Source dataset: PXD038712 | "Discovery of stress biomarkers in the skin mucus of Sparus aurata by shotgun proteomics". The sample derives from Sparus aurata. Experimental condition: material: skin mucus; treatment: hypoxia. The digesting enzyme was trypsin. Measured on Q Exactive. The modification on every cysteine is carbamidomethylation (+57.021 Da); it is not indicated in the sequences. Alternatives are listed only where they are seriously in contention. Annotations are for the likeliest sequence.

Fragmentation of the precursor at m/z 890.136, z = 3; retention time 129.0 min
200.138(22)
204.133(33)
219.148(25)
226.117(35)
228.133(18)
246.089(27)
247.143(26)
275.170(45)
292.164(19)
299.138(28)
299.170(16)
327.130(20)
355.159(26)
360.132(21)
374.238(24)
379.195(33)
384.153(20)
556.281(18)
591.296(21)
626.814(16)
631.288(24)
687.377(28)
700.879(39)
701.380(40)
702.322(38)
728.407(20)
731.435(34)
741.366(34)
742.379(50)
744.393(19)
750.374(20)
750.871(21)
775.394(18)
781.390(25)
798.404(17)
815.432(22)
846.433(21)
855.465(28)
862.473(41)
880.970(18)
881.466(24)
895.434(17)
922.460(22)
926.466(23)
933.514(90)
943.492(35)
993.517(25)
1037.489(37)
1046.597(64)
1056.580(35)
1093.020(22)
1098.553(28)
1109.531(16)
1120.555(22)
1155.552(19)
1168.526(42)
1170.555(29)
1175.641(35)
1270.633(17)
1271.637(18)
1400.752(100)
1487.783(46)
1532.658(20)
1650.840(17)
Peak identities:
ion	m/z
y(2)	204.133
y(3)	275.170
y(4)	374.238
y(7)	687.377
y(8)	815.432
y(9)	943.492
y(10)	1056.580
b(8)	742.379
b(9)	855.465
b(12)	1098.553
b(14)	1270.633
b(16)++	750.374
y(8)-NH3	798.404
y(9)-NH3	926.466
b(13)-H2O++	591.296
b(14)-H2O++	626.814
b(16)-H2O++	741.366
internal-IGG	228.133
internal-QVA	299.170
b(16)++ 13C	750.871
b(14) 13C	1271.637
Proposed sequence: RGVGSIGDIGGETAQTLIQQGQQVAGK
Confidence in the match: 0.90
PTMs: none | Elemental formula: C111H190N36O40 | Monoisotopic mass: 2667.3940 Da | Intensity explained: 30% | Cleavages seen: 12 of 26 | Precursor neutral mass: 2667.386 Da | Residues whose order the peaks leave open: R1-D8, G10-E12, T13-A14, Q15-T16, G21-Q23, G26-K27
Further peaks fit a co-eluting peptide: KYSPQEIAMATVTALR (2+, m/z 889.98): b(2) 292.164, b(3) 379.195, y(7) 731.435, b(7) 846.433, y(8) 862.473, y(9) 933.514, y(10) 1046.597, y(11) 1175.641, y(13) 1400.752, y(14) 1487.783, y(15) 1650.840